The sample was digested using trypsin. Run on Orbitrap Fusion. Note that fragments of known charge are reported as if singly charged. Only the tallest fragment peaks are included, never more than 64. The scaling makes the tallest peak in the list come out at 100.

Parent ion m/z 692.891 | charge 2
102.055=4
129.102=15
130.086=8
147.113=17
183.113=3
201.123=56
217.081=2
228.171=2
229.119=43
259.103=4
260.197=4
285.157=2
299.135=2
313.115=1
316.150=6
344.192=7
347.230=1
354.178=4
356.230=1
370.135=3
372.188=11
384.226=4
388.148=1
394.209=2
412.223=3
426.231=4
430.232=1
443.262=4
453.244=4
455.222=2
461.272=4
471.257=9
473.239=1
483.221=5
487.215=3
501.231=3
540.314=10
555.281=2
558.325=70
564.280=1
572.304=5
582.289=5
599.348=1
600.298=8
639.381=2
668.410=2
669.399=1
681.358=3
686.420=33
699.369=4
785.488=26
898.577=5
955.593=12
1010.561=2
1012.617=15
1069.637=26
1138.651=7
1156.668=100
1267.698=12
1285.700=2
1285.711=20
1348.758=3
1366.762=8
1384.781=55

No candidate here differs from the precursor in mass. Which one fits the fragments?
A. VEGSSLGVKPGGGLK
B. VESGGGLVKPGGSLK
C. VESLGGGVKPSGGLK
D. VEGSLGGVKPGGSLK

The answer is B. b and y ions with a match: 6 for A, 18 for B, 13 for C and 13 for D.

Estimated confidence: very strong
Labelled peaks:
102.055: immonium E
129.102: y1-H2O
130.086: y1-NH3
147.113: y1
201.123: a2
217.081: int ES
228.171: int VK
229.119: b2
259.103: int SGGG
260.197: y2
285.157: int GGGL
299.135: int PGGS
316.150: b3
347.230: y3
412.223: int PGGSL
443.262: y5-H2O
461.272: y5
487.215: b6
540.314: y6-H2O
558.325: y6
572.304: a7
582.289: b7-H2O
600.298: b7
668.410: y7-H2O
669.399: y7-NH3
681.358: b8-H2O
686.420: y7
699.369: b8
785.488: y8
898.577: y9
955.593: y10
1012.617: y11
1069.637: y12
1138.651: y13-H2O
1156.668: y13
1267.698: y14-H2O
1285.711: y14
1384.781: precursor